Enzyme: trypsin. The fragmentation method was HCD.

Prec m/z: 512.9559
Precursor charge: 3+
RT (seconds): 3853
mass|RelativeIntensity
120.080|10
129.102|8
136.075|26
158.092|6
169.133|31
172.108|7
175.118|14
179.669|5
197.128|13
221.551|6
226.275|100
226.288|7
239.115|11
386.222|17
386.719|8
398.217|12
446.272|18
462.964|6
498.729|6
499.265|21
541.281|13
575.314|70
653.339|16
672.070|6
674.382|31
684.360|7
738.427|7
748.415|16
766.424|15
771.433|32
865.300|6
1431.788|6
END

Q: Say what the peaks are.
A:
m/z 575.31: y5
m/z 771.43: y7
m/z 169.13: internal PV-CO
m/z 674.38: y6
m/z 499.27: b4
m/z 446.27: y4
m/z 386.22: y7²⁺
m/z 748.42: b7-H2O
m/z 653.34: b6
m/z 766.42: b7
m/z 175.12: y1
m/z 197.13: internal PV
m/z 398.22: b3
m/z 239.12: internal HT
m/z 120.08: immonium F
m/z 738.43: a7
m/z 158.09: y1-NH3

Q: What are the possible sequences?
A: FIHTPGIPVETAVR
Chance of being right: 99%

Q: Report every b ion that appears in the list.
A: b3, b4, b6 and b7.

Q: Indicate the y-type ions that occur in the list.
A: y1, y4, y5, y6 and y7.